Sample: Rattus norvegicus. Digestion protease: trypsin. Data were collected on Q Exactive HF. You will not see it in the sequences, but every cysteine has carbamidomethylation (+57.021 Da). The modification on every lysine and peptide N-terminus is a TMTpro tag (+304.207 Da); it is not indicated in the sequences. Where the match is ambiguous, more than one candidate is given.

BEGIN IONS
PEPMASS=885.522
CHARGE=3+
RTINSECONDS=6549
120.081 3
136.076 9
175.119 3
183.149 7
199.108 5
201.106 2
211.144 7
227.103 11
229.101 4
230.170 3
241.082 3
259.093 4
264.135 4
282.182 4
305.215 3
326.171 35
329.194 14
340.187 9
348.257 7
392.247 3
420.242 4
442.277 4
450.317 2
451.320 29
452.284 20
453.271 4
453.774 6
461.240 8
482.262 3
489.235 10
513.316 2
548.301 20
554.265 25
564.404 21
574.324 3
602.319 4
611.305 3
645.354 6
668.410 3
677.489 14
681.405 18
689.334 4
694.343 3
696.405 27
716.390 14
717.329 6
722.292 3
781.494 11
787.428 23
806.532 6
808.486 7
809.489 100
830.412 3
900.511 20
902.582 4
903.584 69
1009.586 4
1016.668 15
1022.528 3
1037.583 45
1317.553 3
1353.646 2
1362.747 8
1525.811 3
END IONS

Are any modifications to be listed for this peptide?
No, none to report.

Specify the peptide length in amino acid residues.
Number of residues: 17.

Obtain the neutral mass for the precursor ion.
2653.544 Da, where the mass equals 3 times (m/z − 1.00728).

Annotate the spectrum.
y(1) (451.320) | y(2) (564.404) | y(3) (677.489) | y(4) (806.532) | y(5) (903.584) | y(6) (1016.668) | b(1) (452.284) | b(3) (696.405) | b(4) (809.489) | b(6) (1037.583) | b(9) (1362.747) | b(10) (1525.811) | a(3) (668.410) | a(4) (781.494) | a(6) (1009.586) | internal IP-CO (183.149) | internal PE-CO (199.108) | internal PM-CO (201.106) | internal IP (211.144) | internal PE (227.103) | internal PM (229.101) | internal PLD (326.171) | internal LPE (340.187) | internal ILPE (453.271) | internal PLDY (489.235) | internal PMPLD (554.265) | internal PLDYI (602.319) | internal PMPLDY (717.329) | imm(F) (120.081) | imm(Y) (136.076) | intact tag (305.215)

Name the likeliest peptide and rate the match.
- FPFIPMPLDYILPELLK	secure, 99%

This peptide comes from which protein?
Branched-chain alpha-ketoacid dehydrogenase kinase (Bckdk, Q00972), residues 262 to 278.

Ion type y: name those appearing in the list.
y1, y2, y3, y4, y5 and y6.